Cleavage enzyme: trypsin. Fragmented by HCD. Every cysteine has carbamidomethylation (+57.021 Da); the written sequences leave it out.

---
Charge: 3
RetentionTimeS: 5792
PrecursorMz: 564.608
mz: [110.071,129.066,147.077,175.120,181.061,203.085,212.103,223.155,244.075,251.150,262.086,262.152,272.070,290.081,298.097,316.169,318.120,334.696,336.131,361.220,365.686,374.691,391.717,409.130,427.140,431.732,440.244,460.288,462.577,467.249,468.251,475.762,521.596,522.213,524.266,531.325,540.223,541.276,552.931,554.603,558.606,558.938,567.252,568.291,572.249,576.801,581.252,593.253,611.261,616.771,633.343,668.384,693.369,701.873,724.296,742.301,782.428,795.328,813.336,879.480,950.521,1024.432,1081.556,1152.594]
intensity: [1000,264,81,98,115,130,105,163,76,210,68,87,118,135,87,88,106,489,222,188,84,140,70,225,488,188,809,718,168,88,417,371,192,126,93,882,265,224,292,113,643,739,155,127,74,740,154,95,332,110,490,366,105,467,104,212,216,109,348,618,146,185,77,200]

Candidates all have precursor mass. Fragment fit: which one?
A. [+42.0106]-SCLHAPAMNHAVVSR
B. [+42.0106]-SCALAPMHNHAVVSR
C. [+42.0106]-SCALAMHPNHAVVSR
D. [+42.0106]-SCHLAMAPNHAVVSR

D; [+42.0106]-SCHLAMAPNHAVVSR.

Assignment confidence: firm
Fragment assignments: 110.071 [immonium H]; 175.120 [y1]; 203.085 [int(AM)]; 212.103 [int(PN)]; 223.155 [int(HL-CO)]; 251.150 [int(HL)]; 262.086 [a2]; 262.152 [y2]; 272.070 [b2-H2O]; 290.081 [b2]; 298.097 [int(CH)]; 316.169 [int(LAM)]; 334.696 [y6²⁺]; 361.220 [y3]; 391.717 [y7²⁺]; 409.130 [b3-H2O]; 427.140 [b3]; 431.732 [y8-NH3²⁺]; 440.244 [y8²⁺]; 460.288 [y4]; 467.249 [y9-NH3²⁺]; 468.251 [y13³⁺]; 475.762 [y9²⁺]; 521.596 [y14³⁺]; 522.213 [b4-H2O]; 531.325 [y5]; 540.223 [b4]; 558.606 [precursor-H2O³⁺]; 558.938 [precursor-NH3³⁺]; 568.291 [y11-NH3²⁺]; 572.249 [b10-H2O²⁺]; 576.801 [y11²⁺]; 581.252 [b10²⁺]; 593.253 [b5-H2O]; 611.261 [b5]; 616.771 [b11²⁺]; 633.343 [y12²⁺]; 668.384 [y6]; 701.873 [y13²⁺]; 724.296 [b6-H2O]; 742.301 [b6]; 782.428 [y7]; 795.328 [b7-H2O]; 813.336 [b7]; 879.480 [y8]; 950.521 [y9]; 1024.432 [b9]; 1081.556 [y10]; 1152.594 [y11]